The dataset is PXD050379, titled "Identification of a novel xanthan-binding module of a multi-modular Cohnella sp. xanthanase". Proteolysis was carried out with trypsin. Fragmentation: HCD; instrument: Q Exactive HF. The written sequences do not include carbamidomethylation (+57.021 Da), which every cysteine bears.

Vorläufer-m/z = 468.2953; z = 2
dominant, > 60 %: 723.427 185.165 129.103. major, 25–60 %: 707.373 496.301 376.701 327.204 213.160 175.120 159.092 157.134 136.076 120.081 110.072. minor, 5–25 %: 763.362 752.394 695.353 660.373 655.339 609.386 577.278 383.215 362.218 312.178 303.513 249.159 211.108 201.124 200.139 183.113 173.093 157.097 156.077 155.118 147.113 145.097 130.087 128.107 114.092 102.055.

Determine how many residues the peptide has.
The peptide is 8 residues long.

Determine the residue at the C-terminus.
Arginine, symbol R.

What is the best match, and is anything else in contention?
LVNILAHR 99%

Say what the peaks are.
723.427 y6+, 185.165 a2+, 175.120 y1+, 496.301 y4+, 213.160 b2+, 110.072 imm. H, 327.204 b3+, 383.215 y3+, 609.386 y5+, 362.218 y6++, 312.178 y2+

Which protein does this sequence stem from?
Putative glyoxalase superfamily protein PhnB (DFP98_12118, A0A3D9ITZ9, Cohnella phaseoli), residues 109 to 116.

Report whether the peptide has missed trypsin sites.
Missed cleavages: none.

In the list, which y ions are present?
y1, y2, y3, y4, y5 and y6.